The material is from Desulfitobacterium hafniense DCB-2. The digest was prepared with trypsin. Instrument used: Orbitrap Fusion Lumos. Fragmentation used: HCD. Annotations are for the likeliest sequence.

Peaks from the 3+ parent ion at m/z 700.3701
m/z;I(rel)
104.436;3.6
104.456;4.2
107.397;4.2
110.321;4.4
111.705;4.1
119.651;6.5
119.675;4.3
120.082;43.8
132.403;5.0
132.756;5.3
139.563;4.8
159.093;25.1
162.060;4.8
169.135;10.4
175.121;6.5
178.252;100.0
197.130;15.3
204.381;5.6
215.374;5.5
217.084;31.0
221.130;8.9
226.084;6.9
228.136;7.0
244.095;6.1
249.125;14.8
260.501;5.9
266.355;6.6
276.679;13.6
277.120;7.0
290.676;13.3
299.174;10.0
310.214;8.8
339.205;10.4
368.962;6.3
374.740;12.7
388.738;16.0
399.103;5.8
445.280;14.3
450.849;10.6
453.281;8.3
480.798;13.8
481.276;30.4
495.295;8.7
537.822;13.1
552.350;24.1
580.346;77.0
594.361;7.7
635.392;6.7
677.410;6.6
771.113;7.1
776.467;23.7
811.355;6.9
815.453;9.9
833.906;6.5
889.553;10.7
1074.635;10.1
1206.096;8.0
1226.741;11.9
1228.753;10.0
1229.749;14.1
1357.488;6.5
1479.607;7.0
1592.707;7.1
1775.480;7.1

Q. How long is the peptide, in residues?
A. The peptide is 17 residues long.

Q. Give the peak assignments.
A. 120.082: imm(F), 159.093: imm(W), 169.135: internal-VP-CO, 197.130: internal-VP, 217.084: y2-H2O, 221.130: internal-TF-CO, 226.084: internal-NE-H2O, 228.136: internal-NL, 244.095: internal-NE, 249.125: internal-TF, 277.120: internal-FE, 290.676: b4++, 299.174: internal-IAN, 310.214: internal-PVI, 339.205: b5++, 388.738: b6++, 445.280: b7++, 453.281: a3, 480.798: b8++, 481.276: b3, 495.295: internal-PVIAN, 537.822: b9++, 552.350: a4, 580.346: b4, 594.361: b10++, 776.467: b6, 889.553: b7, 1074.635: b9

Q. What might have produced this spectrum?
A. [+229.1629]-GHGVPVIANLNEWTFES
Estimated confidence: 99%

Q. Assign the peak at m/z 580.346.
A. mz=580.346; ion=b4; description=the first 4 residues (GHGV), charge 1+

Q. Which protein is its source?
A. Extracellular solute-binding protein family 5 (Dhaf_1271, B8G1B3), residues 517 to 533.